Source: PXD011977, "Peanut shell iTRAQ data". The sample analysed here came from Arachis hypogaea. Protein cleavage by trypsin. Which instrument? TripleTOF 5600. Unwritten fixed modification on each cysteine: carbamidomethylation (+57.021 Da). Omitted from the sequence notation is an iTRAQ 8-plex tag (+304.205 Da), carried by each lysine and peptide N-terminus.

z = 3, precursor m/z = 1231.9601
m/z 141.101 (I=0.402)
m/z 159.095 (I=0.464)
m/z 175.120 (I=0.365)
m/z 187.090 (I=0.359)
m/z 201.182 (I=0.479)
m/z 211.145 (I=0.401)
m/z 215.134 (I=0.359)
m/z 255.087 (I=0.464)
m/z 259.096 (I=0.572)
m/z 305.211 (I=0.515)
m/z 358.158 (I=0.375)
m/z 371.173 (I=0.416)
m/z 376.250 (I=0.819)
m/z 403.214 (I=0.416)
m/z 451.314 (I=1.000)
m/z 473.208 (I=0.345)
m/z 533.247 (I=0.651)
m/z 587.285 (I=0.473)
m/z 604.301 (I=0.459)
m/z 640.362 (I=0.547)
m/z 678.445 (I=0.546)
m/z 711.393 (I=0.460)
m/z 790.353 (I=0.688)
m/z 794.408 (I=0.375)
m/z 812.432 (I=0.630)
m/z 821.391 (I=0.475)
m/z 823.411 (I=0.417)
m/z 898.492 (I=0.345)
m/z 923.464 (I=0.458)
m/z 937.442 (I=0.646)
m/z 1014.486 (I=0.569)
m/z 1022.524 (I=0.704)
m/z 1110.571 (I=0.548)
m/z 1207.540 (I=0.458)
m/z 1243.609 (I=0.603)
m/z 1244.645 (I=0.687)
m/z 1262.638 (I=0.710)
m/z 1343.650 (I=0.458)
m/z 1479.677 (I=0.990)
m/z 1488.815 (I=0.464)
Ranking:
1. ATYATSDFTLLELNNAANPAFNLFWAGWDR, 90%
Precursor error: +10.2 ppm; Matched intensity: 33%; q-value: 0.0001; Order not shown by the fragments: T2-Y3, S6-D7, F8-T9, E12-L23, W25-A26, G27-D29
Labelled peaks:
| m/z | ion |
|---|---|
| 175.120 | y_1 |
| 533.247 | y_4 |
| 790.353 | y_6 |
| 937.442 | y_7 |
| 376.250 | b_1 |
| 640.362 | b_3 |
| 711.393 | b_4 |
| 812.432 | b_5 |
| 1014.486 | b_7 |
| 1262.638 | b_9 |
| 1488.815 | b_11 |
| 305.211 | intact tag |